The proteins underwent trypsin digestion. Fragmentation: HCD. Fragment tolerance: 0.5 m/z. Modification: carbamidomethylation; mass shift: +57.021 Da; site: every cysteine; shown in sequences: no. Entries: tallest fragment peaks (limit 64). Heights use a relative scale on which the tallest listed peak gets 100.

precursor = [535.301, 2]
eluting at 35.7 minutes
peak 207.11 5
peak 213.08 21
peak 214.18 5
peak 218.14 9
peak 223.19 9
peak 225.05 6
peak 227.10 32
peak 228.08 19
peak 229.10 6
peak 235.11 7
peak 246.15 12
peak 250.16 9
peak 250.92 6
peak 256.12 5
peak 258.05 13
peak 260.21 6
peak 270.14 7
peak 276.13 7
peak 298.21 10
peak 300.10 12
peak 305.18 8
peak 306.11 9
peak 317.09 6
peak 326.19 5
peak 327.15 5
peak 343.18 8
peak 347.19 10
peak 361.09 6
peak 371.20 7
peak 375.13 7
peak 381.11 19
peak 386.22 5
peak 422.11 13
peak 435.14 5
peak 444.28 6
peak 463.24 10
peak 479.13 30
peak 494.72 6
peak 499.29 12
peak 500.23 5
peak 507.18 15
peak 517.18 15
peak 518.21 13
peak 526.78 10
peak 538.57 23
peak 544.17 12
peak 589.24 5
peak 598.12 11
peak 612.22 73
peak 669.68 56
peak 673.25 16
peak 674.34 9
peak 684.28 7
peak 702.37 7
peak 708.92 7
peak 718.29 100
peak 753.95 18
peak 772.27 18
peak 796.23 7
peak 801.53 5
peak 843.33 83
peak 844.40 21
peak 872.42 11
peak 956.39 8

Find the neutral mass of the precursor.
It comes to 1068.587 Da, via (m/z − 1.00728) × 2.

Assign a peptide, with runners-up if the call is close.
LIAVEYYAK (confident)

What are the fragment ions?
- y2, 218.14
- b2, 227.10
- a3, 270.14
- b3, 298.21
- y3, 381.11
- y7++, 422.11
- y4, 544.17
- y5, 673.25
- y6, 772.27
- y7, 843.33
- y7 isotope, 844.40
- y8, 956.39

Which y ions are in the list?
y2, y3, y4, y5, y6, y7 and y8.

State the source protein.
Polyketide synthase PksL (pksL, Q05470), residues 3641 to 3649.